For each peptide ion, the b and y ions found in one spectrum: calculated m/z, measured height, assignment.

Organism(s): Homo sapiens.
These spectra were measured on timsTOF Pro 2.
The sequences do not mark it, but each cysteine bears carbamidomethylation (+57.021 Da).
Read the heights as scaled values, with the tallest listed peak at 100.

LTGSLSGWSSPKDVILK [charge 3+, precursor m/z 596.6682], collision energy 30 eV
450.2816|56 y8++
472.3493|60 y4
658.8641|41 y12++
715.4061|50 y13++
758.9221|65 y14++
787.4329|64 y15++
812.5240|14 y7
837.9567|69 y16++
899.5560|67 y8
986.5881|13 y9
1172.6674|69 y10
1229.6888|41 y11
1316.7208|100 y12

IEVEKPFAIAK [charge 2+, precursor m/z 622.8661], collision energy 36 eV
243.1339|23 b2
331.2340|6 y3
342.2024|32 b3
402.2711|21 y4
471.2449|31 b4
549.3395|6 y5
599.3399|6 b5
646.3923|100 y6
696.3926|6 b6
774.4872|40 y7
903.5298|33 y8
914.4982|42 b8
1002.5983|12 y9
1131.6409|7 y10

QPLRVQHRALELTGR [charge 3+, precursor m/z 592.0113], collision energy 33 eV
333.1881|83 y3
430.2485|85 b7++
446.2722|55 y4
526.8016|100 y9++
575.3148|49 y5
722.4308|55 b6
759.4359|77 y7
859.4897|59 b7
1180.6545|33 y10

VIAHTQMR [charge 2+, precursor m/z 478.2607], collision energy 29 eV
434.2180|16 y3
535.2657|100 y4
672.3246|88 y5
743.3617|39 y6
856.4458|5 y7

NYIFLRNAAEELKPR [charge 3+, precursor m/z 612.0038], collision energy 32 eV
278.1135|24 b2
386.2216|23 y6++
391.1976|47 b3
400.2667|58 y3
513.3508|15 y4
592.3307|54 y10++
642.3933|31 y5
648.8727|45 y11++
722.4070|47 y12++
771.4359|11 y6
778.9490|100 y13++
860.4807|54 y14++
1192.6110|25 b10

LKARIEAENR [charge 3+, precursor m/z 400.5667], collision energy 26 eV
289.1619|28 y2
356.2292|64 b6++
366.1878|6 y6++
418.2045|22 y3
444.2383|14 y7++
469.3245|5 b4
479.7569|100 y8++
489.2416|41 y4
543.8044|44 y9++
618.2842|20 y5
731.3682|38 y6
958.5065|14 y8

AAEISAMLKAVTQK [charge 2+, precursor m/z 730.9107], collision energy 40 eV
272.1241|100 b3
376.2191|28 y3
385.2082|49 b4
472.2402|24 b5
475.2875|53 y4
543.2773|34 b6
546.3246|10 y5
674.3178|41 b7
674.4196|30 y6
787.4019|53 b8
787.5036|22 y7
918.5441|21 y8
986.5339|30 b10
989.5812|36 y9
1076.6133|57 y10
1085.6023|33 b11
1189.6973|12 y11

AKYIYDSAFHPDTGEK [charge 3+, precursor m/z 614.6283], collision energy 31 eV
333.1768|33 y3
363.2027|41 b3
392.1852|56 y7++
434.2245|47 y4
476.2867|41 b4
544.7540|52 y10++
549.2515|13 y5
602.2675|52 y11++
646.3043|100 y6
647.3168|41 b11++
683.7991|61 y12++
740.3412|57 y13++
783.3632|18 y7
821.8728|20 y14++
930.4316|9 y8
1001.4687|9 y9
1088.5007|9 y10
1196.5735|20 b10
1203.5277|53 y11
1366.5909|26 y12

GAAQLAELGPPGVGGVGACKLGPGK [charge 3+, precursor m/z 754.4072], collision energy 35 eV
444.2420|94 y9++
754.4061|90 y17++
754.4094|70 b8
810.9482|73 y18++
887.4767|78 y9
952.5066|100 b21++
1005.5364|15 b11

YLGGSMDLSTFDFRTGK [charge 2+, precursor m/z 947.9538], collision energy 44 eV
334.1761|14 b3
461.2831|83 y4
478.2296|100 b5
608.3515|65 y5
609.2701|14 b6
723.3784|65 y6
724.2971|55 b7
870.4468|58 y7
971.4945|29 y8
1058.5265|16 y9
1171.6106|16 y10
1286.6376|49 y11
1287.5562|14 b12
1561.7316|16 y14